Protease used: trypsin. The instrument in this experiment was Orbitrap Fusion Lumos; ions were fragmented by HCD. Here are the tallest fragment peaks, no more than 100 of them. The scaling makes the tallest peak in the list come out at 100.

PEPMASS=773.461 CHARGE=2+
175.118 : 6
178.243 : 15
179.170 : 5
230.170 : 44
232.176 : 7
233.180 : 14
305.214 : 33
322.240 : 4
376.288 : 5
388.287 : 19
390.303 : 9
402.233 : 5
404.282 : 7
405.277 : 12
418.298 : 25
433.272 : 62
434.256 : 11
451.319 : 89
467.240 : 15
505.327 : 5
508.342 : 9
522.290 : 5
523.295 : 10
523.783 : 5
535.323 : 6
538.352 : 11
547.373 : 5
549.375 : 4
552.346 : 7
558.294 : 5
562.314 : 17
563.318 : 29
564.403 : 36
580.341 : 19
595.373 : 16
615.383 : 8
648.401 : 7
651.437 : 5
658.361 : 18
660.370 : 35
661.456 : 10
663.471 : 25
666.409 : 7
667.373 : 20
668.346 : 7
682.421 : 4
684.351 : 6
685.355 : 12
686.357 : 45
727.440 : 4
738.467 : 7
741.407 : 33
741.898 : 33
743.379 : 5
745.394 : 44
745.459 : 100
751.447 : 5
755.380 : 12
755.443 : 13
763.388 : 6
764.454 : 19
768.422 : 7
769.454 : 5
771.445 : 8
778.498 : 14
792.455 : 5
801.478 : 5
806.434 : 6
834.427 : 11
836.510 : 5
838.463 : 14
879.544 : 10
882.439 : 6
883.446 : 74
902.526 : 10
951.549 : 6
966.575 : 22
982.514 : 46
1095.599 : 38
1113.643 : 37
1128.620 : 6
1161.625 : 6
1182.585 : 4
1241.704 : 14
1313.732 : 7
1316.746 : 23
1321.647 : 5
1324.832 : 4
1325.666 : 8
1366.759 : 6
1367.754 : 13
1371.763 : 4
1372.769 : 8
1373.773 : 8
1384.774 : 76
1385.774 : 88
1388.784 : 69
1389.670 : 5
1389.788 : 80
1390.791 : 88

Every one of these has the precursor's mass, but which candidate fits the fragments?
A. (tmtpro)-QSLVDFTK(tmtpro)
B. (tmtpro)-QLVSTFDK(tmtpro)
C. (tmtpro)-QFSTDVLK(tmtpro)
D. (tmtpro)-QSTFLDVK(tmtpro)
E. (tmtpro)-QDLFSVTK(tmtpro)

C.

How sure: 99%
Peak identities: 305.214 [whole tag] | 405.277 [a1] | 433.272 [b1] | 451.319 [y1] | 547.373 [y2-NH3] | 552.346 [a2] | 563.318 [b2-NH3] | 564.403 [y2] | 580.341 [b2] | 663.471 [y3] | 667.373 [b3] | 764.454 [p-H2O++] | 768.422 [b4] | 778.498 [y4] | 879.544 [y5] | 883.446 [b5] | 966.575 [y6] | 982.514 [b6] | 1095.599 [b7] | 1113.643 [y7]